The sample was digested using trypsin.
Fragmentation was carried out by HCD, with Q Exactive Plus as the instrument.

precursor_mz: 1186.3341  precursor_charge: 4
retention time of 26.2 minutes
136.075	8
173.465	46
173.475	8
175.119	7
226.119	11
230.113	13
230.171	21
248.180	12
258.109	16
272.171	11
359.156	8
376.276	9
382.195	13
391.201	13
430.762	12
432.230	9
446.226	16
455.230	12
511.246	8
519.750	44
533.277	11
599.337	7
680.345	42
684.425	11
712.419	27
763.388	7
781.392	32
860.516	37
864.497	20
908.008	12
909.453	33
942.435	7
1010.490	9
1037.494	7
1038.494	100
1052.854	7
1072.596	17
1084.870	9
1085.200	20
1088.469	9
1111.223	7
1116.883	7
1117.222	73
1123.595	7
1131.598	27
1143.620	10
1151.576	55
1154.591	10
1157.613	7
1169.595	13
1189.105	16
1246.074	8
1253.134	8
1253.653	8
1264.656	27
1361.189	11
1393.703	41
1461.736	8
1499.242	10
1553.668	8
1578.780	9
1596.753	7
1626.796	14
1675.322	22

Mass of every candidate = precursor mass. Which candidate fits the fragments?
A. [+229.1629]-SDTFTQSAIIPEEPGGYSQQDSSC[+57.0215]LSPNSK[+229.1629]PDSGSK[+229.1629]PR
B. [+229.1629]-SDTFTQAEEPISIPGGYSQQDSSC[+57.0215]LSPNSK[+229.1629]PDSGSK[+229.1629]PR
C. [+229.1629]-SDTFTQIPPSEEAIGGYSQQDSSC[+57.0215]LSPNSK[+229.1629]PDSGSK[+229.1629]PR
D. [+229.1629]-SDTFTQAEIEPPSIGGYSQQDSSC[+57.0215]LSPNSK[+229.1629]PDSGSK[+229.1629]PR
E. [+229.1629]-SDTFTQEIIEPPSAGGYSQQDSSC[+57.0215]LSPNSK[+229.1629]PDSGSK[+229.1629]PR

Answer: E

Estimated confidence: 0.90
Peak annotations:
175.119  y1
272.171  y2
860.516  y6
430.762  y6(2+)
1072.596  y8
864.497  y12(2+)
908.008  y13(2+)
1131.598  y17(2+)
1189.105  y18(2+)
1253.134  y19(2+)
1499.242  y24(2+)
1626.796  y27(2+)
1084.870  y27(3+)
1675.322  y28(2+)
1117.222  y28(3+)
432.230  b2
533.277  b3
680.345  b4
781.392  b5
909.453  b6
1038.494  b7
1151.576  b8
1264.656  b9
1393.703  b10
1461.736  y23-H2O(2+)
763.388  b5-H2O
230.113  internal TQ
258.109  internal QE
359.156  internal TQE
136.075  Y immonium
230.171  intact tag
1085.200  y27(3+) 13C